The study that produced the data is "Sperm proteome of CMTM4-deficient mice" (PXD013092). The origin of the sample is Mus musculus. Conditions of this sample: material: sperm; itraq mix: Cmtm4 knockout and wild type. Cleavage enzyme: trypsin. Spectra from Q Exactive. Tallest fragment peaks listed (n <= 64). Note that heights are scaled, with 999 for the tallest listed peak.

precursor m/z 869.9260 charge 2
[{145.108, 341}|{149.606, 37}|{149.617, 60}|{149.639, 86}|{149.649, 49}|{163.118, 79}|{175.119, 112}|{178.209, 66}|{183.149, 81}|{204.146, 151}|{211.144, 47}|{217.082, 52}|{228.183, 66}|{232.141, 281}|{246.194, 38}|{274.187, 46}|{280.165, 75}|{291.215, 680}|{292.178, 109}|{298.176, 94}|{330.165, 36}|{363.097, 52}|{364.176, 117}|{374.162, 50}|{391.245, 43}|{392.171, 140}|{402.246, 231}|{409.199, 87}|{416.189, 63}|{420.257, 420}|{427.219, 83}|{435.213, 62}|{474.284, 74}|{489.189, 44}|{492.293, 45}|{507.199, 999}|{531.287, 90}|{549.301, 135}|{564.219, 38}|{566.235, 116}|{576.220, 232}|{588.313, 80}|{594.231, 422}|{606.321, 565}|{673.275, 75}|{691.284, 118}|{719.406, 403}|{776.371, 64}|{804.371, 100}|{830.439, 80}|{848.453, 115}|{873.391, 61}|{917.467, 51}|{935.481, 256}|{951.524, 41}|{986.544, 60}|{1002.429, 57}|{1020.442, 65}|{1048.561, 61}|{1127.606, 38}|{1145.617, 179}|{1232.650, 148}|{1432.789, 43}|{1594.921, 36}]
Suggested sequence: (itraq4)-SC(cam)DSPLSELGEEK(itraq4)
Est. probability: 99%
Modified residues: an iTRAQ 4-plex tag on the N-terminus, carbamidomethylation on C2 and an iTRAQ 4-plex tag on K13 | Molecular formula: C66[13C]6H119N17[15N]2O28S | Calculated mass: 1737.8335 Da | Matched intensity: 85% | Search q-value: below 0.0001 | Source protein: A-kinase anchor protein 3 (Akap3, O88987) | Residues: 698-710 | Precursor neutral mass: 1737.837 Da | Order not fixed by the main ion series: none
Peak assignments: 507.199 -> b3 | 291.215 -> y1 | 606.321 -> y4 | 594.231 -> b4 | 420.257 -> y2 | 719.406 -> y5 | 145.108 -> whole tag | 232.141 -> b1 | 935.481 -> y7 | 576.220 -> b4-18 | 402.246 -> y2-18 | 1145.617 -> y9 | 204.146 -> a1 | 1232.650 -> y10 | 392.171 -> b2 | 549.301 -> y3 | 691.284 -> b5 | 364.176 -> a2 | 566.235 -> a4 | 848.453 -> y6 | 804.371 -> b6 | 298.176 -> internal-SPL | 531.287 -> y3-18 | 427.219 -> internal-PLSE | 183.149 -> internal-PL-28 | 830.439 -> y6-18 | 588.313 -> y4-18 | 280.165 -> internal-SPL-18 | 673.275 -> b5-18 | 1020.442 -> b8 | 776.371 -> a6 | 1048.561 -> y8 | 873.391 -> b7-18 | 1002.429 -> b8-18 | 217.082 -> internal-SE | 363.097 -> internal-C(cam)DS | 917.467 -> y7-18 | 374.162 -> b2-18 | 211.144 -> internal-PL | 274.187 -> y1-17 | 489.189 -> b3-18 | 1127.606 -> y9-18 | 330.165 -> internal-LSE